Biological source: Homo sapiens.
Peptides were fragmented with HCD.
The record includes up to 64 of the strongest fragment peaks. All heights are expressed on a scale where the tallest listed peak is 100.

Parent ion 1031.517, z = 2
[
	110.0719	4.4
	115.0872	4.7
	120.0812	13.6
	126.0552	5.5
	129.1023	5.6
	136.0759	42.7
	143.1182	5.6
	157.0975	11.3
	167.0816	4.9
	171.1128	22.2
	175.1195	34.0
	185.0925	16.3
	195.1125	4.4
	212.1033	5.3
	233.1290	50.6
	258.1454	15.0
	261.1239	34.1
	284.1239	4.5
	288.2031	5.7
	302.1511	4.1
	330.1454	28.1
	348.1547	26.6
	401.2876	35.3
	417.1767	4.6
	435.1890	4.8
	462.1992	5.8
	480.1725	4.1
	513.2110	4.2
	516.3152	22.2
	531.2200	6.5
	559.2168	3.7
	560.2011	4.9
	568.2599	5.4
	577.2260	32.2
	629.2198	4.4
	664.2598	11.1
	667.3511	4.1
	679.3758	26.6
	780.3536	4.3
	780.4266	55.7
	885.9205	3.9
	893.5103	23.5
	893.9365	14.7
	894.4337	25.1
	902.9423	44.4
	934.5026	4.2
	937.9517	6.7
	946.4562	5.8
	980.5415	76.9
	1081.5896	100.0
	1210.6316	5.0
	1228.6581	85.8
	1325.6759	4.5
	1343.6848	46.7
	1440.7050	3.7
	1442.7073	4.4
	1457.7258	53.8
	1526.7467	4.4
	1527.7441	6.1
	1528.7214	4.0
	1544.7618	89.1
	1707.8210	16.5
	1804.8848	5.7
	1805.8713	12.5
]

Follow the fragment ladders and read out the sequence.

At charge 2+, a precursor m/z of 1031.517 gives a neutral mass of 2061.019 Da.

Reading the y ions from the C-terminus, with water plus a proton (19.018) as the start:
y1 175.1195: +156.1017 = R
y2 288.2031: +113.0836 = L/I
y3 401.2876: +113.0845 = L/I
y4 516.3152: +115.0276 = D
y5 679.3758: +163.0606 = Y
y6 780.4266: +101.0508 = T
y7 893.5103: +113.0837 = L/I
y8 980.5415: +87.0312 = S
y9 1081.5896: +101.0481 = T
y10 1228.6581: +147.0685 = F
y11 1343.6848: +115.0267 = D
y12 1457.7258: +114.0410 = N
y13 1544.7618: +87.0360 = S
y14 1707.8210: +163.0592 = Y
y15 1804.8848: +97.0638 = P
Gap between the last y ion and the whole peptide (MH+): 257.14 = tentatively E + K, or R + T, order unknown

b ladder as read from the N-terminus, with a proton (1.007) as the base:
b2 171.1128: +170.1055 = tentatively A + V, or G + L/I, order unknown
b3 258.1454: +87.0326 = S

Putting the steps together: <170.1055>SPYSNDFTSLTYDLLR. This is not a full sequence. L is written for L/I.

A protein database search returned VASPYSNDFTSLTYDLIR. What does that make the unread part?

Gap 170.1055 -> VA (170.106)
Its calculated mass is 2061.005 Da, and the precursor gives 2061.019.

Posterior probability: 99%
Peak assignments: imm F 120.08, imm Y 136.08, a2 143.12, SP-CO internal 157.10, SP-H2O internal 167.08, b2 171.11, y1 175.12, SP internal 185.09, PY-CO internal 233.13, b3 258.15, PY internal 261.12, y2 288.20, SPY-H2O internal 330.15, SPY internal 348.15, y3 401.29, SPYS internal 435.19, PYSN internal 462.20, YSND internal 480.17, y4 516.32, PYSND internal 577.23, y5 679.38, y6 780.43, y7 893.51, y15-H2O 2+ 893.94, y15-NH3 2+ 894.43, y15 2+ 902.94, y16-NH3 2+ 937.95, y16 2+ 946.46, y8 980.54, y9 1081.59, y10 1228.66, y11-H2O 1325.68, y11 1343.68, y12-NH3 1440.71, y12 1457.73, y13-H2O 1526.75, y13-NH3 1527.74, y13 1544.76, y14 1707.82, y15 1804.88